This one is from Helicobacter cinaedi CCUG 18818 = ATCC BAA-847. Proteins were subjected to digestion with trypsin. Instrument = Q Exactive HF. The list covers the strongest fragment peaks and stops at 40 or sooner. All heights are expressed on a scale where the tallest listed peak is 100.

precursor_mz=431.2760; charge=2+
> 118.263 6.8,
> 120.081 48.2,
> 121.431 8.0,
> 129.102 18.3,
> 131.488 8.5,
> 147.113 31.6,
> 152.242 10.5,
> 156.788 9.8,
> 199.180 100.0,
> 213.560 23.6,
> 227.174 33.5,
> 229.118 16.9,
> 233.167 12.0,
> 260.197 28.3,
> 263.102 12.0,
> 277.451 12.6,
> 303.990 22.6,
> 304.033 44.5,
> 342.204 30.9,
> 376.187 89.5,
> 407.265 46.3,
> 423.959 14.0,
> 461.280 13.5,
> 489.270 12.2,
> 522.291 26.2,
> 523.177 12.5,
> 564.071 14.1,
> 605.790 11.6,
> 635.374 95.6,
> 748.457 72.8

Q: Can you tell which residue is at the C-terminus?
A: K (lysine).

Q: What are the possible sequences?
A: ILLDFLK
How sure: secure, 99%

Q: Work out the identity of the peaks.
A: [(147.113, "y1"), (260.197, "y2"), (407.265, "y3"), (522.291, "y4"), (635.374, "y5"), (748.457, "y6"), (227.174, "b2"), (129.102, "y1-H2O"), (199.180, "a2"), (229.118, "int(LD)"), (263.102, "int(DF)"), (342.204, "int(LLD)"), (376.187, "int(LDF)"), (489.270, "int(LLDF)"), (120.081, "imm F")]

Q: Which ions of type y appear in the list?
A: y1, y2, y3, y4, y5 and y6.

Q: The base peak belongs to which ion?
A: The peak at m/z 199.180 comes from a2, that is, the first 2 residues (IL), charge 1+, minus CO.

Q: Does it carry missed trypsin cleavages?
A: No, none.

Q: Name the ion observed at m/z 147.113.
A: The peak at m/z 147.113 belongs to y1, i.e. the last residue (K), charge 1+.